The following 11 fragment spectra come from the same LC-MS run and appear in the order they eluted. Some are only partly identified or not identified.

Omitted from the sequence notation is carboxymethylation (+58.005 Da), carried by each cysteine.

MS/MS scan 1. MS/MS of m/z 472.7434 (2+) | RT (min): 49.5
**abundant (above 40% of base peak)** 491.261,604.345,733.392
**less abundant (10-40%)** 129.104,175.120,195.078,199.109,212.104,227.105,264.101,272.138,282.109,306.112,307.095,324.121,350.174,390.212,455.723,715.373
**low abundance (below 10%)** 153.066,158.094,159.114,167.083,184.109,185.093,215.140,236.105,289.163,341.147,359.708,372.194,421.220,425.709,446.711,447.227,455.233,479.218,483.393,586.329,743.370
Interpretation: NPEITTNR [very high]
Modifications: none
Calculated monoisotopic mass: 943.4723 Da
Precursor mass error: -0.1 ppm
Ion assignments: y1-NH3 at 158.094; y1 at 175.120; a2 at 184.109; b2-NH3 at 195.078; int(PE-CO) at 199.109; b2 at 212.104; int(IT) at 215.140; int(PE) at 227.105; y2-NH3 at 272.138; y2 at 289.163; b3-NH3 at 324.121; b3 at 341.147; y3 at 390.212; y4 at 491.261; y5-H2O at 586.329; y5 at 604.345; y6-H2O at 715.373; y6 at 733.392

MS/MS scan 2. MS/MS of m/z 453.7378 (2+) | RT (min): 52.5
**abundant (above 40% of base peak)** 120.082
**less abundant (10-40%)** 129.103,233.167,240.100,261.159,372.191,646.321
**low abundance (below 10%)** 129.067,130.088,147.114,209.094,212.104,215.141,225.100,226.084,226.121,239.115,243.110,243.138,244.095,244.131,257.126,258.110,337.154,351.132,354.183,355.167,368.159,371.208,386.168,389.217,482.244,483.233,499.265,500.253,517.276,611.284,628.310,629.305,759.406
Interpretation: FLEQQNK [high]
Modifications: none
Calculated monoisotopic mass: 905.4607 Da
Precursor mass error: +0.4 ppm
Ion assignments: immonium F at 120.082; y1-H2O at 129.103; y1-NH3 at 130.088; y1 at 147.114; a2 at 233.167; int(EQ-H2O) at 240.100; int(QN) at 243.110; y2-NH3 at 244.131; int(QQ) at 257.126; int(EQ) at 258.110; b2 at 261.159; int(EQQ-H2O) at 368.159; y3-H2O at 371.208; b3-H2O at 372.191; int(EQQ) at 386.168; y3 at 389.217; y4-H2O at 499.265; b4-H2O at 500.253; y4 at 517.276; b5-H2O at 628.310; b5 at 646.321; y6 at 759.406

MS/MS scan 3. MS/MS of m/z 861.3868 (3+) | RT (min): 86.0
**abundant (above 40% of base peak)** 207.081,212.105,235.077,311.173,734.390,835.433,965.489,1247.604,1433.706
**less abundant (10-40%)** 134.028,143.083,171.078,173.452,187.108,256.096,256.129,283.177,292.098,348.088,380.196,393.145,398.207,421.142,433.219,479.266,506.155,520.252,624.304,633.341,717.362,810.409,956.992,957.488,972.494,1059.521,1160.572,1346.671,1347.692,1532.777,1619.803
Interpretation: M[+15.9949]SGECAPNVSVSVSTSHTTISGGGSR [very high]
Modifications: oxidation on M1
Calculated monoisotopic mass: 2581.1384 Da
Precursor mass error: +0.0 ppm
Ion assignments: b2-CH4SO at 171.078; int(VS) at 187.108; a2 at 207.081; int(PN) at 212.105; b2 at 235.077; b3 at 292.098; int(PNV) at 311.173; int(GEC) at 348.088; a4 at 393.145; int(PNVS) at 398.207; b4 at 421.142; y5 at 433.219; y6 at 520.252; y13^2 at 624.304; y7 at 633.341; y15^2 at 717.362; y8 at 734.390; y17^2 at 810.409; y9 at 835.433; y20^2 at 965.489; y10 at 972.494; y11 at 1059.521; y12 at 1160.572; y13 at 1247.604; y14 at 1346.671; y15 at 1433.706; y16 at 1532.777; y17 at 1619.803

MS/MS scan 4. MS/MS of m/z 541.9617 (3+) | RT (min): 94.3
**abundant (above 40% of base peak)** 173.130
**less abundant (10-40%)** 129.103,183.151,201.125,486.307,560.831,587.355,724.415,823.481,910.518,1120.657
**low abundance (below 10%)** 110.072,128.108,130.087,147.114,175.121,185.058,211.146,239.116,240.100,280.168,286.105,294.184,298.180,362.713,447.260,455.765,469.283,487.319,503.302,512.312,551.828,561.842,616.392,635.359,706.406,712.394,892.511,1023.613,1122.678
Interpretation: TVDSTPLSVHTPTLR [very high]
Modifications: none
Calculated monoisotopic mass: 1622.8628 Da
Precursor mass error: +0.3 ppm
Ion assignments: immonium H at 110.072; a2 at 173.130; y1 at 175.121; int(PL-CO) at 183.151; b2 at 201.125; int(PL) at 211.146; int(HT) at 239.116; int(PLS-H2O) at 280.168; y5^2 at 294.184; int(PLS) at 298.180; y6^2 at 362.713; y8^2 at 455.765; y4-NH3 at 469.283; y4 at 486.307; y9-H2O^2 at 503.302; y9^2 at 512.312; y10-H2O^2 at 551.828; y10^2 at 560.831; y5 at 587.355; int(PLSVHT) at 635.359; y6-H2O at 706.406; y13^2 at 712.394; y6 at 724.415; y7 at 823.481; y8-H2O at 892.511; y8 at 910.518; y9 at 1023.613; y10 at 1120.657

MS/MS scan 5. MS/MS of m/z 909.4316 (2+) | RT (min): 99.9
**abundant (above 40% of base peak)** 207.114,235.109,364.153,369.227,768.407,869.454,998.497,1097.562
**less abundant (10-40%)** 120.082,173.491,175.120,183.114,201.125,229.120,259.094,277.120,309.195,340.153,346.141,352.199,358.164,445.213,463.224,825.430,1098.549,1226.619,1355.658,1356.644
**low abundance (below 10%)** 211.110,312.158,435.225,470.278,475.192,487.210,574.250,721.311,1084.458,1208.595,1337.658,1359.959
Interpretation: SFEVEEVETPNSTPPR [very high]
Modifications: none
Calculated monoisotopic mass: 1816.8479 Da
Precursor mass error: +0.4 ppm
Ion assignments: immonium F at 120.082; y1 at 175.120; int(EV-CO) at 201.125; a2 at 207.114; int(EV-H2O) at 211.110; int(EV) at 229.120; b2 at 235.109; int(EE) at 259.094; int(FE) at 277.120; int(EVE-H2O) at 340.153; b3-H2O at 346.141; y3-NH3 at 352.199; int(EVE) at 358.164; b3 at 364.153; y3 at 369.227; a4 at 435.225; b4-H2O at 445.213; b4 at 463.224; y4 at 470.278; int(EVEE) at 487.210; b5-H2O at 574.250; b6 at 721.311; y7 at 768.407; y8 at 869.454; y9 at 998.497; y10 at 1097.562; y11-H2O at 1208.595; y11 at 1226.619; y12 at 1355.658

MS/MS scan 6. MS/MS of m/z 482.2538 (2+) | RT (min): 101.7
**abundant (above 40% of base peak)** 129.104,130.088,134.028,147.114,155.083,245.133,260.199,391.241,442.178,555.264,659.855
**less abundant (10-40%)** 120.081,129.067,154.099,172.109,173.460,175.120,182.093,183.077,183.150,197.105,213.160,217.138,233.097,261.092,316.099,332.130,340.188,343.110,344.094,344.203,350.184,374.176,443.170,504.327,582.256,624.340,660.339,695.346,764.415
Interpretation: QACVLMIK [very high]
Modifications: only the fixed ones
Calculated monoisotopic mass: 962.4929 Da
Precursor mass error: +0.1 ppm
Ion assignments: y1-H2O at 129.104; y1-NH3 at 130.088; y1 at 147.114; a2 at 172.109; b2-H2O at 182.093; b2-NH3 at 183.077; int(VL) at 213.160; int(LM-CO) at 217.138; int(CV-CO) at 233.097; int(LM) at 245.133; y2 at 260.199; int(CV) at 261.092; int(ACV) at 332.130; b3-H2O at 343.110; b3-NH3 at 344.094; int(VLM) at 344.203; int(CVL) at 374.176; y3 at 391.241; b4-H2O at 442.178; y4 at 504.327; b5-H2O at 555.264; y6 at 764.415

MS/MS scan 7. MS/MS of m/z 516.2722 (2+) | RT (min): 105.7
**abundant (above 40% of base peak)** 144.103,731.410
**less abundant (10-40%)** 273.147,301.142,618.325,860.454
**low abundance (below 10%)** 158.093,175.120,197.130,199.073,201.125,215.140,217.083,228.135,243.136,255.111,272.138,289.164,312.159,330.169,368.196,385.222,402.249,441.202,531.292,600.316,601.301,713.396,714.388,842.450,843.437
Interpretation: unknown

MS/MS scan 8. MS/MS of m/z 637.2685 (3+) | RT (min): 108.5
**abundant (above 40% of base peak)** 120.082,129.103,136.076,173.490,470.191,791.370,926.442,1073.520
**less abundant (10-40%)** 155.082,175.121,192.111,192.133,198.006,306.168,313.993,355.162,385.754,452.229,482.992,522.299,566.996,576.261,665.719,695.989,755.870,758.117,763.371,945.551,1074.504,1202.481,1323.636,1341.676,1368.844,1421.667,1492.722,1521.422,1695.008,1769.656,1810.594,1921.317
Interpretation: no confident match

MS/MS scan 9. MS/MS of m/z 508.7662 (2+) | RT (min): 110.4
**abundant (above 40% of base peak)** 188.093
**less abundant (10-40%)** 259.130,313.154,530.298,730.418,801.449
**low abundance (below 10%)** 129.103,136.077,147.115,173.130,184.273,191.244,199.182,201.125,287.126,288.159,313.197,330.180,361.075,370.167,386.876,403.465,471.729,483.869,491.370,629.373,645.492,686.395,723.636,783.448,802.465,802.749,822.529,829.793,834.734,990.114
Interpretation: not identified

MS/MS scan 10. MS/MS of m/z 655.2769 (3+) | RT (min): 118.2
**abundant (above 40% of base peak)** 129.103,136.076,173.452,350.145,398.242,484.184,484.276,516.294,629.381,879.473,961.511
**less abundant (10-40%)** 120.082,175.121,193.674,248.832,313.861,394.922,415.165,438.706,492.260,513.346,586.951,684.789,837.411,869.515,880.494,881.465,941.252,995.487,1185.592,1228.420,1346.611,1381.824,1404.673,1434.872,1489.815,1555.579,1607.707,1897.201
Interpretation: unassigned

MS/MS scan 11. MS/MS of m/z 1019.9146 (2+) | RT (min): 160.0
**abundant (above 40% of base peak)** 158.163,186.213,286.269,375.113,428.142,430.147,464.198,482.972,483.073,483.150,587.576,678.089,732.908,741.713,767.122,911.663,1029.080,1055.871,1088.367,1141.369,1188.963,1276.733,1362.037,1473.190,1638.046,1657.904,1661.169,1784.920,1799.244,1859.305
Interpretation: unidentified

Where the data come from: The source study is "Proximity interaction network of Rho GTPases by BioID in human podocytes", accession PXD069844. The sample analysed here came from Homo sapiens. BioID proximity labelling in immortalized human podocytes with BirA-tagged RhoA, Rac1 and Cdc42 baits. Baits cover wild-type, nucleotide-free and constitutively active forms to map interactors of each nucleotide state. The sample: material: immortalized podocytes, streptavidin pulldown; treatment: BioID bait Cdc42; genotype: nucleotide-free mutant. Protease for the digest: trypsin. MS/MS acquired on Orbitrap Fusion.